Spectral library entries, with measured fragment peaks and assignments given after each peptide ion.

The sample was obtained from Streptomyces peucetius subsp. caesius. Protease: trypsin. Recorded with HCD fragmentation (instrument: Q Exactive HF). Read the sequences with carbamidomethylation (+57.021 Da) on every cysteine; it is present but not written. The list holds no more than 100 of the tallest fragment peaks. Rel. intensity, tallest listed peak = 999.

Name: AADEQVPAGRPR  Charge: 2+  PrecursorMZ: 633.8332
115.087	107	a2
118.673	73	?
129.103	112	?
143.082	95	b2
175.119	92	y1
200.140	134	?
224.474	290	?
245.076	110	int. DE
258.109	385	b3
272.172	218	y2
301.513	224	?
327.196	280	y6^2+
373.134	207	int. DEQ
382.218	104	int. PAGR
387.152	137	b4
440.759	223	y8^2+
497.283	85	?
505.280	683	y9^2+
515.207	143	b5
524.427	125	?
593.357	100	?
611.359	154	?
636.359	877	y6-NH3
653.385	999	y6
735.433	112	y7-NH3
752.447	139	y7
836.916	100	?
1137.501	97	?
Estimated confidence: 99%

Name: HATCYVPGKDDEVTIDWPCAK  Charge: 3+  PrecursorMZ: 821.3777
171.113	36	?
173.129	37	?
175.119	122	?
181.109	264	a2
185.165	141	?
186.123	101	int. GK
187.144	121	int. TI-CO
200.141	37	y2-H2O
201.124	43	y2-NH3
209.104	749	b2
213.160	155	?
215.139	37	int. TI
218.150	114	y2
230.096	55	int. PC-CO
238.118	46	y4^2+
242.150	39	?
248.114	99	?
251.150	49	?
258.090	137	int. PC
262.086	98	int. TC
272.174	52	?
283.177	259	int. PGK
284.200	93	?
301.503	42	?
304.161	108	?
310.151	86	b3
315.111	40	?
322.187	68	?
324.102	43	int. CY
329.128	108	int. PCA
330.167	37	int. EVT
332.194	58	?
334.139	76	?
360.104	46	int. DDE
378.181	162	y3
380.194	60	?
393.710	48	?
398.203	122	int. PGKD
425.149	116	int. TCY
444.171	39	int. WPC
470.180	101	b4
475.233	999	y4
508.256	44	?
513.230	160	int. PGKDD
524.215	61	int. TCYV
542.231	70	?
565.269	54	?
587.255	42	?
605.253	76	a5
614.277	42	?
615.237	49	b5-H2O
622.774	37	b11^2+
623.275	43	b11^2+ iso1
624.264	52	?
633.244	305	b5
642.274	202	int. PGKDDE
643.293	122	?
661.314	502	y5
686.312	61	?
687.298	53	b12^2+
704.319	207	a6
708.381	45	?
713.352	62	?
714.302	190	b6-H2O
723.327	53	?
732.314	733	b6
738.332	39	?
741.341	276	?
776.339	223	y6
786.412	98	?
787.396	68	?
814.404	70	?
824.383	62	?
836.910	60	?
837.401	47	?
839.391	44	?
842.387	70	?
865.908	90	y15^2+
877.442	44	?
886.417	41	?
889.426	147	y7
893.437	48	?
938.456	43	?
955.472	60	?
990.473	342	y8
1015.488	37	?
1029.518	60	?
1070.503	137	?
1089.542	122	y9
1091.522	41	?
1185.600	71	?
1218.590	66	y10
1256.593	76	?
1257.577	43	?
1313.652	40	?
1317.673	47	?
1333.627	80	?
1334.607	38	?
1448.617	56	?
1730.806	140	y15
Estimated confidence: 99%

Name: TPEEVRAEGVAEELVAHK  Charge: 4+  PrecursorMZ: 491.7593
136.076	113	?
143.118	234	?
147.113	263	y1
148.753	89	?
153.103	133	?
155.082	89	?
156.077	268	?
157.134	102	?
159.092	315	?
166.061	137	?
171.113	416	a2
173.092	226	?
175.119	315	?
177.102	341	?
181.110	174	?
185.165	156	?
192.077	167	?
193.005	77	?
195.113	112	?
197.128	118	?
199.108	546	b2
199.179	98	?
201.088	386	?
209.104	879	?
215.139	96	?
227.101	349	?
227.177	77	?
227.643	76	y4^2+
228.135	72	int. GVA
231.097	105	?
237.125	77	?
241.082	205	?
246.155	192	?
246.183	192	?
259.094	195	?
259.978	67	?
266.162	582	y2-H2O
283.171	194	?
284.138	97	?
284.172	740	y2
301.512	270	?
306.158	65	?
308.171	445	int. VAH
310.140	103	b3-H2O
320.172	110	?
326.182	110	?
328.153	105	b3
330.130	161	int. AEE
337.200	182	y3-H2O
339.700	144	y6-H2O^2+
355.210	936	y3
356.147	116	int. PEE
361.186	72	?
387.051	70	?
393.262	84	?
395.221	84	?
401.405	76	?
406.201	98	?
421.256	116	int. LVAH
434.714	360	?
454.279	999	y4
470.247	256	?
484.244	249	?
485.240	288	b9^2+
504.257	261	?
505.770	81	?
513.276	126	?
519.762	200	?
520.768	348	?
534.770	216	b10^2+
565.334	101	?
567.363	595	y5
570.289	122	b11^2+
584.293	136	?
584.787	148	?
634.810	114	b12^2+
648.803	104	?
678.394	135	y6-H2O
696.405	250	y6
713.382	82	?
771.363	169	?
819.441	84	?
825.436	130	?
842.433	105	?
868.414	244	?
870.432	141	?
883.957	95	?
896.461	137	?
941.461	277	?
967.484	288	?
969.467	381	b9
970.455	222	?
1040.530	104	?
1068.527	305	b10
1070.506	190	?
1139.562	235	b11
1268.608	111	b12
1733.542	82	?
Estimated confidence: 99%

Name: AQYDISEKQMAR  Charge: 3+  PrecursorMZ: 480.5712
101.071	83	imm Q
102.055	121	imm E
110.072	346	?
112.087	96	imm R-NH3
115.087	151	?
116.071	91	?
120.081	128	?
129.102	917	?
130.087	99	?
136.065	53	?
136.076	714	imm Y
141.065	53	?
141.102	90	?
143.081	118	?
143.118	81	?
147.113	113	?
155.081	150	?
157.134	126	?
158.093	124	y1-NH3
159.077	56	?
166.050	389	?
167.093	101	?
169.097	70	?
172.108	55	a2
173.092	99	?
173.128	73	int. IS-CO
175.119	886	y1
183.077	605	b2-NH3
183.113	90	int. IS-H2O
185.129	58	?
185.165	110	?
186.124	92	?
189.087	77	?
197.129	91	?
200.103	520	b2
200.139	105	?
201.087	78	?
201.123	371	int. IS
204.134	71	?
207.112	67	?
225.397	63	?
226.119	72	?
230.077	78	?
233.092	94	?
240.134	106	?
246.127	62	?
246.156	194	y2
247.108	144	?
251.104	180	int. YD-CO
275.103	55	?
276.166	58	?
279.097	441	int. YD
317.179	78	y5^2+
352.199	56	?
359.241	70	?
369.225	306	?
377.196	259	y3
390.132	64	?
395.715	132	?
425.215	527	y7^2+
444.142	65	?
450.887	56	?
451.217	59	?
458.263	60	int. ISEK
459.252	53	?
462.723	57	?
468.295	178	?
469.552	55	?
470.272	61	?
471.769	60	?
472.751	66	y8-H2O^2+
473.247	68	y8-NH3^2+
474.260	93	?
488.294	133	?
505.254	514	y4
534.299	53	?
539.273	272	y9^2+
541.309	122	?
576.352	121	?
583.293	91	?
589.336	164	?
604.290	53	?
620.804	393	y10^2+
633.352	478	y5
642.352	66	?
670.352	111	?
676.318	181	y11-NH3^2+
677.330	68	?
681.404	89	?
693.364	117	?
734.387	138	?
762.394	350	y6
784.394	107	?
790.421	67	?
805.413	78	?
831.416	73	y7-H2O
832.393	90	y7-NH3
849.426	999	y7
962.510	165	y8
1077.526	141	?
Estimated confidence: 99%

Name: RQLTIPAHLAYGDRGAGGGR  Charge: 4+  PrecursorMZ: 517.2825
147.077	84	?
147.113	59	?
157.061	69	?
157.109	59	y1-H2O
157.134	69	int. LA-CO
158.093	86	y1-NH3
159.092	63	?
167.082	55	?
169.097	41	int. PA
173.092	90	?
175.071	45	?
175.119	353	y1
185.129	55	int. LA
186.124	60	?
201.088	44	?
201.123	75	?
204.135	68	?
207.113	79	?
209.104	82	int. AH
212.103	614	?
223.156	144	int. HL-CO
226.155	74	?
227.150	42	?
228.099	94	?
250.154	56	b4^2+
251.150	128	int. HL
272.164	64	?
284.140	44	?
285.168	43	b2
288.134	47	?
288.203	584	?
289.162	65	y3
306.156	59	int. PAH
311.172	174	?
315.675	292	y7^2+
346.185	86	y4
351.202	47	?
383.683	43	?
390.210	185	?
398.252	63	b3
401.699	72	y9^2+
417.220	54	y5
418.735	68	?
429.551	226	y13^3+
438.235	62	?
445.273	142	?
452.754	64	?
453.247	51	?
455.272	57	?
459.270	180	b8^2+
471.304	40	a4
474.242	161	y6
474.716	74	y10-NH3^2+
475.237	49	?
481.288	129	b4-H2O
482.282	57	?
483.230	219	y10^2+
485.580	64	y15^3+
499.300	274	b4
500.296	109	?
503.295	222	?
540.359	43	?
551.329	43	b10^2+
554.279	58	?
566.786	46	?
568.356	56	?
575.293	999	y12^2+
582.295	59	?
582.797	68	?
584.388	326	a5
612.384	486	b5
613.395	145	?
617.812	45	?
618.314	57	?
630.344	42	y7
643.821	159	y13^2+
644.319	164	y13^2+ iso1
679.342	174	y14^2+
686.349	91	?
689.376	224	precursor^3+
690.361	51	?
725.431	658	?
727.865	222	y15^2+
728.366	228	y15^2+ iso1
748.401	106	?
752.479	380	a7
766.355	66	?
780.474	750	b7
785.369	122	y9-NH3
790.422	163	?
824.502	68	?
833.418	46	?
861.462	100	?
880.399	48	?
890.441	89	?
938.534	61	?
948.430	58	y10-NH3
976.464	45	?
1019.466	54	y11-NH3
1132.550	43	y12-NH3
Estimated confidence: 99%

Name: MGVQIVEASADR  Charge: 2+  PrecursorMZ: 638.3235
101.072	166	imm Q
102.056	32	imm E
104.053	108	imm M
110.072	103	?
110.248	32	?
115.087	38	?
117.102	89	?
120.080	79	?
129.067	49	?
129.093	44	?
129.102	236	int. GV-CO
129.402	34	?
136.076	136	?
143.118	80	?
148.963	34	?
157.097	88	int. GV
161.075	49	a2
171.113	44	?
175.119	497	y1
189.070	557	b2
196.144	66	?
197.129	64	?
200.140	84	int. VQ-CO
201.122	48	?
214.155	113	int. QI-CO
224.320	137	?
224.347	84	?
228.135	242	int. VQ
229.892	32	?
241.130	92	?
242.151	65	int. QI
245.130	64	?
257.131	39	?
258.157	68	?
260.143	79	a3
268.167	50	?
273.117	46	y2-NH3
285.157	190	int. GVQ
288.139	301	b3
296.197	50	?
301.531	83	?
305.165	119	?
324.195	48	?
339.204	76	?
342.209	34	?
343.202	42	?
344.156	40	y3-NH3
361.181	43	y3
398.238	48	int. GVQI
413.188	40	?
416.196	184	b4
417.204	79	?
448.216	138	y4
484.262	54	?
485.752	132	y9-H2O^2+
501.290	52	a5
509.279	41	?
519.254	331	y5
529.278	53	b5
563.778	46	?
568.355	132	?
595.369	101	?
596.350	155	?
630.280	95	y6-H2O
648.297	510	y6
747.364	999	y7
860.449	587	y8
862.439	40	?
970.498	59	y9-H2O
971.475	162	y9-NH3
988.511	257	y9
1052.563	71	?
1144.583	57	?
1209.249	38	?
Estimated confidence: 99%